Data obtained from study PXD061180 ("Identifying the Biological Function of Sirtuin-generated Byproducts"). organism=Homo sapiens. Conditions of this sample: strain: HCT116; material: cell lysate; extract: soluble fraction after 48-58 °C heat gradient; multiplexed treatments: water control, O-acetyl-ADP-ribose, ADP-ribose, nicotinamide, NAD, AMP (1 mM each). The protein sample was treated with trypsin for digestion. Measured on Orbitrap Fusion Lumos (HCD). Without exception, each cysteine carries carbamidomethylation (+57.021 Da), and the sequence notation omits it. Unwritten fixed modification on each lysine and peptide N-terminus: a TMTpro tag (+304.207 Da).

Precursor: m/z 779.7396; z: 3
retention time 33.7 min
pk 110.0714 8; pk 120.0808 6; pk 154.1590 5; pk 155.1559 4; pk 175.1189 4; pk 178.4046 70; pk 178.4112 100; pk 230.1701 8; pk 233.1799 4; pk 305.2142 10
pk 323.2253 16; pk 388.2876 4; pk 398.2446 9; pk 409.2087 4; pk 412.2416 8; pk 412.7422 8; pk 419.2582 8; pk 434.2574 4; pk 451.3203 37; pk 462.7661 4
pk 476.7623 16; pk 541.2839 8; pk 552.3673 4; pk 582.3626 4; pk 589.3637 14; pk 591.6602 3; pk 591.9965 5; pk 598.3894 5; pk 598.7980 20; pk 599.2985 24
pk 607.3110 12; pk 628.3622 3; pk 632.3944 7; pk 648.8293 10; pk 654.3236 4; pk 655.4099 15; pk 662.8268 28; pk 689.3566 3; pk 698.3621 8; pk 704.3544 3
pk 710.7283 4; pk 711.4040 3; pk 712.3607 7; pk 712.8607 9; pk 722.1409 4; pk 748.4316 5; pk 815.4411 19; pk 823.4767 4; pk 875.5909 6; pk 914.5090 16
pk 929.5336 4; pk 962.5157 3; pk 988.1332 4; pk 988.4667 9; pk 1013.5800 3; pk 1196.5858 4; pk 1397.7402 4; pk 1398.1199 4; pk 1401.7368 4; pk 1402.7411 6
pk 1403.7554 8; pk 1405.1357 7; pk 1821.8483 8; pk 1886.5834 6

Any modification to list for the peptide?
No, there is none to report.

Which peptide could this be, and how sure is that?
NLGPHEEDQVVCGFK
Est. probability: 90%
Alternative assignments: none in contention

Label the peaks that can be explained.
y1 at 451.3203, b9++ at 662.8268, b8++ isotope at 599.2985, b8++ at 598.7980, y4 at 815.4411, b6++ at 476.7623, y5 at 914.5090, y3 at 655.4099, b3 at 589.3637, cleaved tag at 305.2142, b10++ isotope at 712.8607, b5++ isotope at 412.7422, b1 at 419.2582, H immonium at 110.0714, b7++ at 541.2839, b5++ at 412.2416, b10++ at 712.3607, F immonium at 120.0808, y2 at 598.3894, b8 at 1196.5858, b5 at 823.4767, y6 at 1013.5800

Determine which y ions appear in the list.
y1, y2, y3, y4, y5 and y6.

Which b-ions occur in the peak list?
b1, b3, b5, b6, b7, b8, b9 and b10.

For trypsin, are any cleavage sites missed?
It has none.

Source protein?
ERBB receptor feedback inhibitor 1 (ERRFI1, Q9UJM3), residues 102 to 116.